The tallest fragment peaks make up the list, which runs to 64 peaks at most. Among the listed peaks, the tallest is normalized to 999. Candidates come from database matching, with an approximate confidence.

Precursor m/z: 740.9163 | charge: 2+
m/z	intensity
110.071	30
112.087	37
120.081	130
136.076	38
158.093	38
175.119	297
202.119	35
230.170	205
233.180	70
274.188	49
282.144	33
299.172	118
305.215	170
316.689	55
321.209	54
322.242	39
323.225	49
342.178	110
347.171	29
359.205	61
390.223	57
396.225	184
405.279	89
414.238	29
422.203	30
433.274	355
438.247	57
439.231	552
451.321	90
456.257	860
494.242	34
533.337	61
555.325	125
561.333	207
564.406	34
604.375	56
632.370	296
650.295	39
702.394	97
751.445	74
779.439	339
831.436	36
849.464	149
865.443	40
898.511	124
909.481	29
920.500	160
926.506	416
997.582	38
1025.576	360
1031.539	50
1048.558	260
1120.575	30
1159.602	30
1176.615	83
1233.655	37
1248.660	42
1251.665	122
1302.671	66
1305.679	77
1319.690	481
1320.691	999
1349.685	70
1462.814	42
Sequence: (+304.21)-QQAFFVPPSR
Reliability: 99%
Error: +1.5 ppm
Explained intensity: 63%
Bond coverage: 8 of 9
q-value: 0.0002
Protein: NAD-capped RNA hydrolase NUDT12 (Nudt12, Q9DCN1)
Location: 436-445
Taxon: Mus musculus
Precursor neutral mass: 1479.818 Da
Assigned peaks: 112.087 = imm(R-NH3) | 120.081 = imm(F) | 158.093 = y1-NH3 | 175.119 = y1 | 282.144 = int(PPS) | 305.215 = whole tag | 342.178 = y3-NH3 | 347.171 = int(QAF) | 359.205 = y3 | 405.279 = a1 | 433.274 = b1 | 438.247 = y4-H2O | 439.231 = y4-NH3 | 456.257 = y4 | 494.242 = int(QAFF) | 533.337 = a2 | 555.325 = y5 | 561.333 = b2 | 604.375 = a3 | 632.370 = b3 | 702.394 = y6 | 751.445 = a4 | 779.439 = b4 | 849.464 = y7 | 898.511 = a5 | 909.481 = b5-NH3 | 920.500 = y8 | 926.506 = b5 | 997.582 = a6 | 1025.576 = b6 | 1031.539 = y9-NH3 | 1048.558 = y9

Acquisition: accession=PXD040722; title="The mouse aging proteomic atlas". Sample source (organism): Mus musculus. Sample details: strain: C57BL/6J; genotype: wild type; mixed in run: ages 6, 15, 24 and 30 months. enzyme=trypsin. MS used: Orbitrap Fusion Lumos.